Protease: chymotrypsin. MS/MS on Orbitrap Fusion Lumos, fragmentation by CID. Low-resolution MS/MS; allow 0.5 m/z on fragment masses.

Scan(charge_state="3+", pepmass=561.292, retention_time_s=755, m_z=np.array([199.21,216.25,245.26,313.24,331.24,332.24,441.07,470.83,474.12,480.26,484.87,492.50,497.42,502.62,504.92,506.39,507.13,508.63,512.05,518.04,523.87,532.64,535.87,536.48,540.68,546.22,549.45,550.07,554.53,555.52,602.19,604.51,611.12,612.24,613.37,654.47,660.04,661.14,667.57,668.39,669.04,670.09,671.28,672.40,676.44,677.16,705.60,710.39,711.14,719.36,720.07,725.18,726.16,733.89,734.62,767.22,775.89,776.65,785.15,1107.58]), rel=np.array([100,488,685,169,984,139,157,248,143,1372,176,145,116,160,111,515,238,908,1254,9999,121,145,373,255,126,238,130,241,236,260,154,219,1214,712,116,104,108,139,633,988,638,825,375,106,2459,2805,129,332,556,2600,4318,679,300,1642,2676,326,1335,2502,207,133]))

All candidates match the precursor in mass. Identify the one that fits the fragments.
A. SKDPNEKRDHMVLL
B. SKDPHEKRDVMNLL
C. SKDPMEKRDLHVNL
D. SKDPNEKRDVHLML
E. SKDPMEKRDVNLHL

Option A. For the b and y ions, the match counts are 13 for A, 7 for B, 9 for C, 10 for D and 7 for E.

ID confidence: 0.99
Marked peaks:
216.25: b2
245.26: y2
331.24: b3
480.26: b12+++
506.39: y8++
518.04: b13+++
535.87: b9++
555.52: precursor-H2O+++
604.51: b10++
667.57: y11-H2O++
670.09: b11++
676.44: y11++
719.36: b12++
733.89: y12++
775.89: b13++